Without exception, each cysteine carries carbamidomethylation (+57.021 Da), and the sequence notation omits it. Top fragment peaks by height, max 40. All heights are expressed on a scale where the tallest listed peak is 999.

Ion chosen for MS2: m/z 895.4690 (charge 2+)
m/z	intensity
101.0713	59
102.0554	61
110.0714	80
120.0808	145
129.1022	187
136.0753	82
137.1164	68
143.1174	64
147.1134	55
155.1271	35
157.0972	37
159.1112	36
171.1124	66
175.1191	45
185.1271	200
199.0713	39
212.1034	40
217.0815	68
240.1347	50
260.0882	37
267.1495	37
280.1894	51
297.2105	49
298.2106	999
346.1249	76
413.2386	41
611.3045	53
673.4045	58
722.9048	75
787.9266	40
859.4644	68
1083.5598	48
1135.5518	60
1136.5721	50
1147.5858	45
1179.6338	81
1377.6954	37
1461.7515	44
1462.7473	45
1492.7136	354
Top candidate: SEEVR[+10.0083]PNIAEIEDIR[+10.0083], probability 0.90
Modifications: a heavy SILAC label on R5 and a heavy SILAC label on R15; Matched intensity: 58%; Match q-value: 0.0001; From protein: Kinesin-like protein KIF20B (KIF20B, Q96Q89); Residues: 864-878; Organism: Homo sapiens; Precursor neutral mass: 1788.923 Da; Stretches of unproven order: S1-E2, V4-R5, P6-E10, I11-E12
Assigned peaks:
185.1271 y(1) +R[+10.0083]
298.2106 y(2) +I
413.2386 y(3) +D
1179.6338 y(10)
722.9048 y(12)^2 +VR[+10.0083]
217.0815 b(2) +SE
346.1249 b(3) +E
611.3045 b(5) +VR[+10.0083]
1135.5518 b(10)
1377.6954 b(12) +IE
1492.7136 b(13) +D
199.0713 b(2)-H2O
212.1034 PN internal
102.0554 imm(E)

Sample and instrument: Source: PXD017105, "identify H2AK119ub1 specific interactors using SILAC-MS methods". Taxon: Homo sapiens. Recorded for this sample: strain: HEK293T; material: nuclear extract pull-down; extract: mononucleosome pull-down, in-gel digest; bait: H2AK119ub1 mononucleosome and unmodified H2A mononucleosome mixed. The peptides result from digestion with trypsin. Run on Q Exactive, fragmented with HCD.